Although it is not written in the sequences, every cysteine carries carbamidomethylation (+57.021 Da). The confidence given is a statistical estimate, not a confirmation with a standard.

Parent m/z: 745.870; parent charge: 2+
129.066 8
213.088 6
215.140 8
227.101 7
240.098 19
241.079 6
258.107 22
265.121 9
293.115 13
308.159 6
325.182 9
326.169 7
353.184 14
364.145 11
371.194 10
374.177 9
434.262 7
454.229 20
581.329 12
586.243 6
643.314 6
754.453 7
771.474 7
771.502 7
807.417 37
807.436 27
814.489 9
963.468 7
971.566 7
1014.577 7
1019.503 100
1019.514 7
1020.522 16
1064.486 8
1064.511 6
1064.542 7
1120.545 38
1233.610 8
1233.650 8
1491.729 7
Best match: EQITPDPEFSTVK
Assignment confidence: firm, 99%
Alternatives: none close
Modified residues: none | Formula: C66H103N15O24 | Share of listed intensity explained: 59% | Backbone bonds with an ion: 6 of 12 | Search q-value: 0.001 | Observed mass: 1489.725 Da | Residues the ladder does not order: E1-Q2, P5-D6, P7-E8, S10-K13
Interpreted peaks: 213.088 [internal PD], 215.140 [internal IT], 227.101 [internal PE], 240.098 [b_2-H2O], 241.079 [b_2-NH3], 258.107 [b_2], 353.184 [b_3-H2O], 371.194 [b_3], 434.262 [y_4], 454.229 [b_4-H2O], 581.329 [y_5], 807.417 [y_7], 1019.503 [y_9], 1120.545 [y_10], 1233.650 [y_11]

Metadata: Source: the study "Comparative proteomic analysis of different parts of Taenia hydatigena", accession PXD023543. The sample is from Taenia hydatigena. The proteins underwent trypsin digestion. Spectrometer: TripleTOF 5600.